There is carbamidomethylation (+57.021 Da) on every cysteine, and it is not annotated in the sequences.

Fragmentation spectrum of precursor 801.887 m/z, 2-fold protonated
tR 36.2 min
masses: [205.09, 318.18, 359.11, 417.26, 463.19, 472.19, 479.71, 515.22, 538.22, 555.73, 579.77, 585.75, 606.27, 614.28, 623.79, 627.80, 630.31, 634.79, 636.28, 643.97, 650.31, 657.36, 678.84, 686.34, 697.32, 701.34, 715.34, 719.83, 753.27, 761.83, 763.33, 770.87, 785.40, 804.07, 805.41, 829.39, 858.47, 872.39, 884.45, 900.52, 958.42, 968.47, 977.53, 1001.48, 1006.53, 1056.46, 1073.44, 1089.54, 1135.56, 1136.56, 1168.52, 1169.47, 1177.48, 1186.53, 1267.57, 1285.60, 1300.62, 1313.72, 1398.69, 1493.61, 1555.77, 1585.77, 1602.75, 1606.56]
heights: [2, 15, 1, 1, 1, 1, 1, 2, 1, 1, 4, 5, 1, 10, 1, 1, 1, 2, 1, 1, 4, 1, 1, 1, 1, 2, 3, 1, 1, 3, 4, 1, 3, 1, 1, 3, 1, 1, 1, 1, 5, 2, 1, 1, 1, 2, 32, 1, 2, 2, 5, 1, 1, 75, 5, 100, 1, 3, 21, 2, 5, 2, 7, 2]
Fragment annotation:
* 205.09 = y1+ +W
* 318.18 = y2+ +L
* 515.22 = b4+
* 614.28 = b5+ +V
* 715.34 = b6+ +T
* 829.39 = b7+ +N
* 958.42 = b8+ +E
* 479.71 = b8++
* 1073.44 = b9+ +D
* 1186.53 = b10+ +L
* 1285.60 = b11+ +V
* 1398.69 = b12+ +L
* 697.32 = b6-H2O+
* 1168.52 = b10-H2O+
* 1267.57 = b11-H2O+
* 634.79 = b11-NH3++
Likeliest peptide: RNDEVTNEDLVLW
ID confidence: high
Close rivals: -
Elemental formula: C69H107N19O25 | Calculated monoisotopic mass: 1601.7686 Da | Explained intensity: 76% | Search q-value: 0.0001 | Source protein: Amine oxidase (PDIGIT_LOCUS6462, A0A9W4XIQ2) | Residues: 600-612 | Species: Periconia digitata | Precursor neutral mass: 1601.759 Da | Peptide ends: one end was not made by the enzyme

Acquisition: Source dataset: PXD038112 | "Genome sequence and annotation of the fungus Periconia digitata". Organism(s): Periconia digitata. Recorded for this sample: strain: Y3 (CNCM I-4278); material: mycelium. Proteins were subjected to digestion with trypsin. Data acquired on timsTOF Pro.